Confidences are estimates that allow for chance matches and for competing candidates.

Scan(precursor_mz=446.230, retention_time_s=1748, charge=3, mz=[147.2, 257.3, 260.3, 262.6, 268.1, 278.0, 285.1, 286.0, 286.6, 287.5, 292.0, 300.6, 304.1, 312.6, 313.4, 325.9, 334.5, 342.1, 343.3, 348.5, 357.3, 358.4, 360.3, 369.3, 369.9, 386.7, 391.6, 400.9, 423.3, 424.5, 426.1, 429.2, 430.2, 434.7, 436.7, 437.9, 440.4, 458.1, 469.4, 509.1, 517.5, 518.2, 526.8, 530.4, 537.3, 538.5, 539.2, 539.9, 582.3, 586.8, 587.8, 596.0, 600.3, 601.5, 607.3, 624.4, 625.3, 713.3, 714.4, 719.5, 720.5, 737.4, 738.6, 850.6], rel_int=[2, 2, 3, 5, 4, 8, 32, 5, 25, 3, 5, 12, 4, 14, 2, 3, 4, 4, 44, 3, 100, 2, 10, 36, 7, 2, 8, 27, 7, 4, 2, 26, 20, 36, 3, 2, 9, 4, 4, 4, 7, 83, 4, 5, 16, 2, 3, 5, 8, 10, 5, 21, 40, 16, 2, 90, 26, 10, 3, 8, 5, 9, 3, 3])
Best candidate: FHPSMLSNYLK [0.99]
Modifications: none
Elemental formula: C62H93N15O16S
Explained intensity: 62%
Backbone bonds with an ion: 8 of 10
Protein's organism: Homo sapiens
Observed mass: 1335.668 Da
Order not shown by the fragments: F1-H2, P3-S4
Assignments:
* 147.2 = y1
* 260.3 = y2
* 285.1 = b2
* 300.6 = b5 2+
* 312.6 = y5 2+
* 357.3 = b6 2+
* 360.3 = y6-H2O 2+
* 369.3 = y6 2+
* 400.9 = b7 2+
* 423.3 = y3
* 434.7 = y7 2+
* 440.4 = p-H2O 3+
* 526.8 = y9 2+
* 537.3 = y4
* 538.5 = y4 isotope
* 582.3 = b5-H2O
* 596.0 = b10 2+
* 600.3 = b5
* 601.5 = b5 isotope
* 624.4 = y5
* 625.3 = y5 isotope
* 713.3 = b6
* 714.4 = b6 isotope
* 719.5 = y6-H2O
* 737.4 = y6
* 738.6 = y6 isotope

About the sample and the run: The sample originates from Homo sapiens. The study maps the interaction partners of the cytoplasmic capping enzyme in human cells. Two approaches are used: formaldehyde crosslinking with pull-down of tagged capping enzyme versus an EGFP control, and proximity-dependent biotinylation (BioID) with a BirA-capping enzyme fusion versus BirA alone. Experimental condition: treatment: bait BirA-cytoplasmic capping enzyme fusion. The proteins were cleaved with trypsin. The data come from LTQ Orbitrap Elite. Fragment m/z values are accurate only to about 0.5.